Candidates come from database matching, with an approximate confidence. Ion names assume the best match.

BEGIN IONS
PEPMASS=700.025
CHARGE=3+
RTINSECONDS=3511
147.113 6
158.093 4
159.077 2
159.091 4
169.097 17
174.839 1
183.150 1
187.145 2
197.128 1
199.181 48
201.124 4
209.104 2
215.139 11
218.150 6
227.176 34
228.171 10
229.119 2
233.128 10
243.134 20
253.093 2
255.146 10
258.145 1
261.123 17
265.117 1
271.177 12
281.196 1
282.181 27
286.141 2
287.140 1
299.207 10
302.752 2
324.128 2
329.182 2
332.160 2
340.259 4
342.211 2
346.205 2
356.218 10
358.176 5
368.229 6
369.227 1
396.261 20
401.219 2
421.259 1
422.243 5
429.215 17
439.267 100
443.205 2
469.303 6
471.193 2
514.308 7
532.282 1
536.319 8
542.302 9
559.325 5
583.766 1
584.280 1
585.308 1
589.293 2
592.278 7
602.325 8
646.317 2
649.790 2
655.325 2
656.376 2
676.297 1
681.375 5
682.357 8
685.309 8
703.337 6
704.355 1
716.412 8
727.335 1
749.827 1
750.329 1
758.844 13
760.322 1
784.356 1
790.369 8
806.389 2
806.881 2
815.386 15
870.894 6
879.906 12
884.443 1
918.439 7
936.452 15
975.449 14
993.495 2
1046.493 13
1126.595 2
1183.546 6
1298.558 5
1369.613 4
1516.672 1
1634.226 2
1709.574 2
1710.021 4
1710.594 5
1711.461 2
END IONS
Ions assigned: 147.113 is y1, 199.181 is a2, 201.124 is y2-NH3, 218.150 is y2, 227.176 is b2, 324.128 is internal ADH, 329.182 is y3-NH3, 340.259 is b3, 346.205 is y3, 356.218 is internal LIE, 469.303 is b4, 583.766 is y12-NH3++, 589.293 is y5, 592.278 is y12++, 646.317 is y6, 649.790 is y13++, 676.297 is y14-H2O++, 685.309 is y14++, 703.337 is y7, 750.329 is y15-NH3++, 758.844 is y15++, 790.369 is y8, 815.386 is y16++, 870.894 is y17-H2O++, 879.906 is y17++, 936.452 is y18++, 975.449 is y10, 1046.493 is y11, 1183.546 is y12, 1369.613 is y14, 1516.672 is y15
Proposed peptides:
1. LLIEIFADHAGQSGGGE(cam)QAK, probability 75%
2. anything else, probability 25%

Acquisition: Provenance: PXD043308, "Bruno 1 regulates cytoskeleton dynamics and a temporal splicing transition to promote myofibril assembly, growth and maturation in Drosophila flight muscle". organism=Drosophila melanogaster. Experimental condition: material: flight muscle. The protease here was trypsin. Which instrument and fragmentation? Q Exactive HF and HCD.